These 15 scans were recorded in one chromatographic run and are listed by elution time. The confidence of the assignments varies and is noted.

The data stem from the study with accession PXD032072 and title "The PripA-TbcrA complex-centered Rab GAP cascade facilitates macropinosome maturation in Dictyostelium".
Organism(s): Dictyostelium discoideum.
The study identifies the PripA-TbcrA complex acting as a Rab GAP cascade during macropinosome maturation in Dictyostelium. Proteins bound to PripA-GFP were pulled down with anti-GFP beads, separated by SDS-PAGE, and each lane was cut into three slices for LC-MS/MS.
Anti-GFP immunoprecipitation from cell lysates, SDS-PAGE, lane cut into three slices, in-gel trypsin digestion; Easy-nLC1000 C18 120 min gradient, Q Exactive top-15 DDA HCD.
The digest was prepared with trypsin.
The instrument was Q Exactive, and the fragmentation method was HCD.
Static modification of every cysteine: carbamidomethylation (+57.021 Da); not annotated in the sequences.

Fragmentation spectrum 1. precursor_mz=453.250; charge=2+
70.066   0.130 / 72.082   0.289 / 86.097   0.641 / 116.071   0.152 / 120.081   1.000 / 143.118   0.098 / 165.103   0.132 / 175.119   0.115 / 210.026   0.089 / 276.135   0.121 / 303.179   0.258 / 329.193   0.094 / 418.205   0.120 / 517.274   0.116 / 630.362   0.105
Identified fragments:
imm(V): 72.082
imm(L/I): 86.097
imm(F): 120.081
y1: 175.119
b2: 276.135
y3: 303.179
y4: 418.205
y5: 517.274
y6: 630.362
Sequences that fit:
1. FQLVDGAR [0.95]
Backbone bonds with an ion: 5 of 7

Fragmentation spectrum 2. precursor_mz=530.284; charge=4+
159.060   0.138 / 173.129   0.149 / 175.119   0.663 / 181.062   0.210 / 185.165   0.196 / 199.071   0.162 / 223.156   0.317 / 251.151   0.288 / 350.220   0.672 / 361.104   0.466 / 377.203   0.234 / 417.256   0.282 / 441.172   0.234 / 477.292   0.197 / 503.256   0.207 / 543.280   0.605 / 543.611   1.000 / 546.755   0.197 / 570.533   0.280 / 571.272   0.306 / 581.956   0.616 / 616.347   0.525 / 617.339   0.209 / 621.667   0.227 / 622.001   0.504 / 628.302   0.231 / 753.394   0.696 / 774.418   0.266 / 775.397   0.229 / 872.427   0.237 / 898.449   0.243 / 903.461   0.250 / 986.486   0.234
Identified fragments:
y1: 175.119
a2: 185.165
b3: 350.220
y6(2+): 377.203
y4: 503.256
y5: 616.347
y6: 753.394
Sequences that fit:
1. VIHISSNEELDKHLQAER [0.90]
Backbone bonds with an ion: 5 of 17

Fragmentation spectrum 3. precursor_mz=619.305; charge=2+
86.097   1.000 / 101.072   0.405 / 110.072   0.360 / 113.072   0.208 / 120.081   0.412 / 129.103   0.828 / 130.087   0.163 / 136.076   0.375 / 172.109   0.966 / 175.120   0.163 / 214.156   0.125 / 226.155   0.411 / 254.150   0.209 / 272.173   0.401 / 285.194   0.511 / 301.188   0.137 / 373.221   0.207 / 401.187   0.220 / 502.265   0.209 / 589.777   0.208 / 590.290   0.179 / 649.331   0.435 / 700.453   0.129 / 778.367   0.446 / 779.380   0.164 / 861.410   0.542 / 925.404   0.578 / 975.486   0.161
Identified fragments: no ion series assigned
Sequences that fit: no confident match

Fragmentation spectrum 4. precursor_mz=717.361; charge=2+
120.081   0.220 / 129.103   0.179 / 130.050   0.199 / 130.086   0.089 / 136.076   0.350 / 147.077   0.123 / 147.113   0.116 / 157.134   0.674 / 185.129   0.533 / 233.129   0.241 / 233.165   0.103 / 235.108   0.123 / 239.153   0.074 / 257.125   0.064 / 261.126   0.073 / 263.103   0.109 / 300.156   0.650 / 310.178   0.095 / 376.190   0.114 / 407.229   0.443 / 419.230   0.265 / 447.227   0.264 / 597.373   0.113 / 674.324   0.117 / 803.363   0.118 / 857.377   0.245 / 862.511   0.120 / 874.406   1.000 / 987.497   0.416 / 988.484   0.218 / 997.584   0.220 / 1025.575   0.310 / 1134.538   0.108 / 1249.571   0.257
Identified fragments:
imm(F): 120.081
y1-H2O: 129.103
y1-NH3: 130.086
imm(Y): 136.076
y1: 147.113
b3: 300.156
y2: 310.178
a4: 419.230
b4: 447.227
y8: 987.497
Sequences that fit:
1. EIGFQNKSYGYK [0.70]

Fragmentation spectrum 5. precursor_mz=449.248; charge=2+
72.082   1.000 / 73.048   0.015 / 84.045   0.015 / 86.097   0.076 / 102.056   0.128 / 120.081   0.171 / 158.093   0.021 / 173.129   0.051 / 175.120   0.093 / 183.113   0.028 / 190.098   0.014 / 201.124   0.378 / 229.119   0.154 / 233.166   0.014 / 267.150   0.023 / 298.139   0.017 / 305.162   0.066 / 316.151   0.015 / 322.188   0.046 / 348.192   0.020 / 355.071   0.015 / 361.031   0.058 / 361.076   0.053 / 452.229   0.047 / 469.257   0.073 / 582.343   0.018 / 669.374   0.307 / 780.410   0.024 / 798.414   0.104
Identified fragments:
imm(V): 72.082
imm(E-H2O): 84.045
imm(L/I): 86.097
imm(E): 102.056
imm(F): 120.081
y1-NH3: 158.093
y1: 175.120
a2: 201.124
b2: 229.119
b3-H2O: 298.139
y2-NH3: 305.162
b3: 316.151
y2: 322.188
int(SLF): 348.192
y3-NH3: 452.229
y3: 469.257
y4: 582.343
y5: 669.374
y6-H2O: 780.410
y6: 798.414
Sequences that fit:
1. VESLFFR [0.95]
Backbone bonds with an ion: 6 of 6

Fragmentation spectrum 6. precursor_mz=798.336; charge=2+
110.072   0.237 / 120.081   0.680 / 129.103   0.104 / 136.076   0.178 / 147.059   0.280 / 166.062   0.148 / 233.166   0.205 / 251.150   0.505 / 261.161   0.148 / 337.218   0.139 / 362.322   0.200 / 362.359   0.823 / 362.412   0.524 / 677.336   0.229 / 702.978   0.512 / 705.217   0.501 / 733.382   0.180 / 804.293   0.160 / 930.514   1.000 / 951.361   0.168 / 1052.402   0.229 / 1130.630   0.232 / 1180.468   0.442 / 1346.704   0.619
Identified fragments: no ion series assigned
Sequences that fit: unidentified

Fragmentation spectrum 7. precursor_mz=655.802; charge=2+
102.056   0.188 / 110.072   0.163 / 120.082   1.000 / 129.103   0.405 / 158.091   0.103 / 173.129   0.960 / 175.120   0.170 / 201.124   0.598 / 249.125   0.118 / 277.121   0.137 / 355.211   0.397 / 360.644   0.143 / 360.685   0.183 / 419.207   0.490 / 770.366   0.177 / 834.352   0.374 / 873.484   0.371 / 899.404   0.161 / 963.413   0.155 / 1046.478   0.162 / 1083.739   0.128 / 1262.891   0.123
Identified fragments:
imm(E): 102.056
imm(F): 120.082
y1-NH3: 158.091
a2: 173.129
y1: 175.120
b2: 201.124
int(FE-CO): 249.125
int(FE): 277.121
y3-CH4SO: 355.211
y3: 419.207
y6: 834.352
y7-CH4SO: 899.404
y7: 963.413
Sequences that fit:
1. SLFEWNDPM(ox)R [0.85]
Backbone bonds with an ion: 5 of 9

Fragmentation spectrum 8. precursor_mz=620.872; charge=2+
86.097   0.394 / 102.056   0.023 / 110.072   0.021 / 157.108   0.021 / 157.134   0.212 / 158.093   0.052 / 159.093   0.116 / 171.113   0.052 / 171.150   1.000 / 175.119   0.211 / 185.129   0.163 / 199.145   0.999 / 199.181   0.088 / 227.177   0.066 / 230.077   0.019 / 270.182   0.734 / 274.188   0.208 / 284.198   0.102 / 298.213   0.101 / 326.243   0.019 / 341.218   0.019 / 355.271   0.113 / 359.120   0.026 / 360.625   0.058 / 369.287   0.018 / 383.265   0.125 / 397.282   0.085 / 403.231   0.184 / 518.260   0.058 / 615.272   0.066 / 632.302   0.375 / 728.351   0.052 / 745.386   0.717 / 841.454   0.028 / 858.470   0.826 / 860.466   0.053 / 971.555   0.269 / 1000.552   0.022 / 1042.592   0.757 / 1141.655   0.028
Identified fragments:
imm(L/I): 86.097
y1-H2O: 157.108
y1-NH3: 158.093
b2: 171.113
y1: 175.119
b3: 284.198
int(LVL): 326.243
int(VLQ): 341.218
a4: 355.271
b4: 383.265
int(ALVL): 397.282
y6: 745.386
y7-NH3: 841.454
y7: 858.470
y10: 1141.655
Sequences that fit:
1. VALVLQAQKDR [0.55]

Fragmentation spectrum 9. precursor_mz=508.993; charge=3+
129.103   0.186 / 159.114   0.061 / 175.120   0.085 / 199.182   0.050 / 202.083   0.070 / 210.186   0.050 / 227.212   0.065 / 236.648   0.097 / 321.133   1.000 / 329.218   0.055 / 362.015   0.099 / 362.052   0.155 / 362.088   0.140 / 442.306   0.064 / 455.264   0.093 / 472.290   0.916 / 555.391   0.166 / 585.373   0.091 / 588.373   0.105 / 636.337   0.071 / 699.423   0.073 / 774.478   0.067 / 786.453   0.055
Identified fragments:
y1: 175.120
int(SN): 202.083
y4(2+): 236.648
b3: 329.218
b4: 442.306
y4-NH3: 455.264
y4: 472.290
b5: 555.391
y5: 585.373
y6: 699.423
y7: 786.453
Sequences that fit:
1. SKLILLASNLPSIR [0.99]
Backbone bonds with an ion: 8 of 13

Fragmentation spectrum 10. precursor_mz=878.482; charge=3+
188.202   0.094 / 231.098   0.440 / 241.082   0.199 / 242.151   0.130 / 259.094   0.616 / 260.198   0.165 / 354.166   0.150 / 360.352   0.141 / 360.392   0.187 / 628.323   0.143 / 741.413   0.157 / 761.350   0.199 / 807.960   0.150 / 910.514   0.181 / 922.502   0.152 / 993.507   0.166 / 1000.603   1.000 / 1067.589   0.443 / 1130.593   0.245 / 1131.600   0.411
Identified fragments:
a2: 231.098
b2-H2O: 241.082
int(IQ): 242.151
b2: 259.094
y2: 260.198
b3-H2O: 354.166
y15(2+): 807.960
y10: 1000.603
y20(2+): 1067.589
y21(2+): 1131.600
Sequences that fit:
1. EEIQSLDGFHQHVLPTGTGTIILK [0.90]
Backbone bonds with an ion: 6 of 23

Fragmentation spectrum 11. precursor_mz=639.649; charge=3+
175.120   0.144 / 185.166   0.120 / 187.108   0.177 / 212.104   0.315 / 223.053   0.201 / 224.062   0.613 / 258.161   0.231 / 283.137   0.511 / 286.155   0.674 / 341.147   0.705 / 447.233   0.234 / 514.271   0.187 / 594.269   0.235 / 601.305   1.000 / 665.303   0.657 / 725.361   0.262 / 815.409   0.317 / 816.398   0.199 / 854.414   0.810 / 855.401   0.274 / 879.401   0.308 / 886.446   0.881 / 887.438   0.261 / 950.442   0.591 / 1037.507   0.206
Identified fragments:
y1: 175.120
int(PN): 212.104
a2: 258.161
b2: 286.155
int(PNE): 341.147
y4: 447.233
b4: 514.271
y5: 594.269
y6-CH4SO: 601.305
y6: 665.303
b6: 725.361
y8-CH4SO: 815.409
y15(2+): 816.398
b7: 854.414
y8: 879.401
y9-CH4SO: 886.446
y9: 950.442
Sequences that fit:
1. VWIDPNEIADVAM(ox)ANSR [0.99]
Backbone bonds with an ion: 10 of 16

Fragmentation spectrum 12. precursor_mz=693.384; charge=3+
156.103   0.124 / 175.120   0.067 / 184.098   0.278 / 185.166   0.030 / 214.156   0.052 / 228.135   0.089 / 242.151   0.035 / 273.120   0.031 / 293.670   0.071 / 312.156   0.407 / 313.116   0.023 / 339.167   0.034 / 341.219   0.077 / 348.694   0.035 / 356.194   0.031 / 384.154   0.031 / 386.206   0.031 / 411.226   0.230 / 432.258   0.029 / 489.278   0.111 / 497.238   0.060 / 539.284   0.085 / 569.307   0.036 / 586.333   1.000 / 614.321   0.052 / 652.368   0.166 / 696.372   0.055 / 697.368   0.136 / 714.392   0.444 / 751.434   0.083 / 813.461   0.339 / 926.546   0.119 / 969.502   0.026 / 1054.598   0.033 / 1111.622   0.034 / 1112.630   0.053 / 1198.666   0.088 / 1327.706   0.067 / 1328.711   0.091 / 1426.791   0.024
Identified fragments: no ion series assigned
Sequences that fit: no reliable match

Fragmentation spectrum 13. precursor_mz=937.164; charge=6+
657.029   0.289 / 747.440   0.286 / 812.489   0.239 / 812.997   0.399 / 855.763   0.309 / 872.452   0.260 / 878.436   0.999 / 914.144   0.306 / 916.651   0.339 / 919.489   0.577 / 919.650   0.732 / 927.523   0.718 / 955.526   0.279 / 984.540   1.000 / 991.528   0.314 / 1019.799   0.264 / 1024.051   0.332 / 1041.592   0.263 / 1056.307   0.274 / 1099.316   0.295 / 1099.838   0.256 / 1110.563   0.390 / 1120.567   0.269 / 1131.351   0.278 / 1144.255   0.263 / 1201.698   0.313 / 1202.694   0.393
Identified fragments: no ion series assigned
Sequences that fit: no reliable match

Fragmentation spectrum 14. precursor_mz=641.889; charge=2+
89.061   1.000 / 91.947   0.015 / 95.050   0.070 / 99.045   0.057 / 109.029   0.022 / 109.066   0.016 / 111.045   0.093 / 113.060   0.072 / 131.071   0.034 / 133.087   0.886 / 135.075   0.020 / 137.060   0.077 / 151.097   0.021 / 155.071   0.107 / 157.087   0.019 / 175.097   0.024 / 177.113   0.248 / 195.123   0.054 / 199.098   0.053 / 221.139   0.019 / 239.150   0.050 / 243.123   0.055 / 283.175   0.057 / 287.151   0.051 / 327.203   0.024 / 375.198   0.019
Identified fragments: no ion series assigned
Sequences that fit: unidentified

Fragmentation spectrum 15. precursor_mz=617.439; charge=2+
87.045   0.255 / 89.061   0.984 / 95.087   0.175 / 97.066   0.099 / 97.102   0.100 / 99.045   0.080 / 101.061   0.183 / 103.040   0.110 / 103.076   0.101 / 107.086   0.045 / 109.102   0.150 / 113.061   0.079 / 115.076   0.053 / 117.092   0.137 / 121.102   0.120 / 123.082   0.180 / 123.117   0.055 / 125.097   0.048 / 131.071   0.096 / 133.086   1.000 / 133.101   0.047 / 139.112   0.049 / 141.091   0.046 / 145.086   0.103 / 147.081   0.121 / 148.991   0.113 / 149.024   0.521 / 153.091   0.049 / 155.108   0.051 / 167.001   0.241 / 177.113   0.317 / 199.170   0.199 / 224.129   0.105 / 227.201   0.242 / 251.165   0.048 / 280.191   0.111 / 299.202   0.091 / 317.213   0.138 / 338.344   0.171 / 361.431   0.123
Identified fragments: no ion series assigned
Sequences that fit: no peptide assigned